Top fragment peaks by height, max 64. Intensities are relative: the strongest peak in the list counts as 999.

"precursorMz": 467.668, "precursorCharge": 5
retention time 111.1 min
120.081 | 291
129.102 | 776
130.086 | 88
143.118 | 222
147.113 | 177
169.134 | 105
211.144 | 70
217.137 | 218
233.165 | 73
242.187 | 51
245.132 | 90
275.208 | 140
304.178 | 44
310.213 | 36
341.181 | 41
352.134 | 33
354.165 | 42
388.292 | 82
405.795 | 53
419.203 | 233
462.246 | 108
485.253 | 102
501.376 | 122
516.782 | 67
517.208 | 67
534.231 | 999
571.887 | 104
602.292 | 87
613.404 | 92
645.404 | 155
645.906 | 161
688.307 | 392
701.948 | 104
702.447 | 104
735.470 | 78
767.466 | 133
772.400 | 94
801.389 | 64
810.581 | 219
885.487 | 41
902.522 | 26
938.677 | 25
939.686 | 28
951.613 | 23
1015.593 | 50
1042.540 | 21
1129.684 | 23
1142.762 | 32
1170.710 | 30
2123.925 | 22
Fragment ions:
147.11: y1
275.21: y2
388.29: y3
501.38: y4
810.58: y7
405.80: y7 2+
938.68: y8
1142.76: y10
571.89: y10 2+
645.40: y11 2+
701.95: y12 2+
767.47: y13 2+
304.18: b2
419.20: b3
534.23: b4
688.31: b6
801.39: b7
129.10: y1-H2O
130.09: y1-NH3
613.40: y11-CH4SO 2+
735.47: y13-CH4SO 2+
517.21: b4-NH3
211.14: int PL
217.14: int LM-CO
242.19: int LK
245.13: int LM
310.21: int PLV
352.13: int M(+15.99)GF
120.08: Imm-F
645.91: y11 2+ iso1
702.45: y12 2+ iso1
939.69: y8 iso1
Leading candidate: RFDDPGLMLM(+15.99)GFKPLVLLKK 0.99
Modifications: oxidation on M10; Formula: C109H180N26O26S2; Calculated monoisotopic mass: 2333.3004 Da; Matched intensity: 82%; Cleavages seen: 14 of 19; Source protein: X-ray repair cross-complementing protein 6 (XRCC6, P12956); Location: 339-358; Measured neutral mass: 2333.304 Da; Stretches of unproven order: R1-F2, P5-G6, G11-F12, P14-V16

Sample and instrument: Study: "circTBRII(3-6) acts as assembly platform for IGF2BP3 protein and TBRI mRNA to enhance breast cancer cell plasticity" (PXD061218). This one is from Homo sapiens. Experimental condition: strain: MDA-MB-231; material: cell lysate; extract: RNA pull-down with biotinylated antisense probe, on-bead tryptic digest. Enzyme used for proteolysis: trypsin. Spectra were recorded on Orbitrap Exploris 480 using HCD fragmentation.